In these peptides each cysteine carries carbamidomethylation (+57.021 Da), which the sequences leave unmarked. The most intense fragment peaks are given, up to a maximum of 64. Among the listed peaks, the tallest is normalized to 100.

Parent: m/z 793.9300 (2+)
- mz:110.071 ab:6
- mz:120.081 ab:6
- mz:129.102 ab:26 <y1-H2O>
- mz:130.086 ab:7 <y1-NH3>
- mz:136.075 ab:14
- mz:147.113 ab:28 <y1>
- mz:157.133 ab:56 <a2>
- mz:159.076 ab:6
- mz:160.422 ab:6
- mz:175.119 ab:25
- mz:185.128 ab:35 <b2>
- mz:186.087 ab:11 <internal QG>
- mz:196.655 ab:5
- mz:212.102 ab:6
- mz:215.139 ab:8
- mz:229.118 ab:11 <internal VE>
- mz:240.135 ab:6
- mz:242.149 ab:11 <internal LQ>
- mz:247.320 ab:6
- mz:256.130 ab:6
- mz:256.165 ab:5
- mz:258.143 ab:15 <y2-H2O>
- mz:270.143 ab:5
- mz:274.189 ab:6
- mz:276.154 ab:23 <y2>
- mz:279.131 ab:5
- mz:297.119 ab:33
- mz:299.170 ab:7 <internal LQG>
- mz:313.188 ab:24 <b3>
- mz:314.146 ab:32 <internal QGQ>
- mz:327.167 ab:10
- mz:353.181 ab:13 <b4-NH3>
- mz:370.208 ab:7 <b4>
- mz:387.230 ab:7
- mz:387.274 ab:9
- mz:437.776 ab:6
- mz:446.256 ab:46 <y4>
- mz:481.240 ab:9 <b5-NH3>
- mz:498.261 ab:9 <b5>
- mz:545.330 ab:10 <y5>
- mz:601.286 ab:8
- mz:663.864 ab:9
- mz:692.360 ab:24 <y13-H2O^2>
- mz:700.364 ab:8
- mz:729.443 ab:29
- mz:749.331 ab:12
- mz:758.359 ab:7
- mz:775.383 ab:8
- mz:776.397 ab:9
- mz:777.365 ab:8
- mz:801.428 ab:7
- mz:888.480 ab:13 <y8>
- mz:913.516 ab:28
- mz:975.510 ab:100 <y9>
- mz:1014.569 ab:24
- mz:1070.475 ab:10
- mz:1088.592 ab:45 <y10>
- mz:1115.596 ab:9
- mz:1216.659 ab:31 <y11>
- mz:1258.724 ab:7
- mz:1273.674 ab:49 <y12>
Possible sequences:
1. ALQGQISSQQVAVEK selected as M+1, strong, 90%
Calculated mass: 1584.8471 Da; Share of listed intensity explained: 63%; Backbone bonds with an ion: 10 of 14; Source protein: Dystonin (DST, Q03001)

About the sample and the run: Sample from Homo sapiens. Recorded for this sample: material: cultured cells; medium: RPMI 1640 with 10% fetal calf serum. Digestion enzyme: trypsin. Fragment ions were generated by HCD.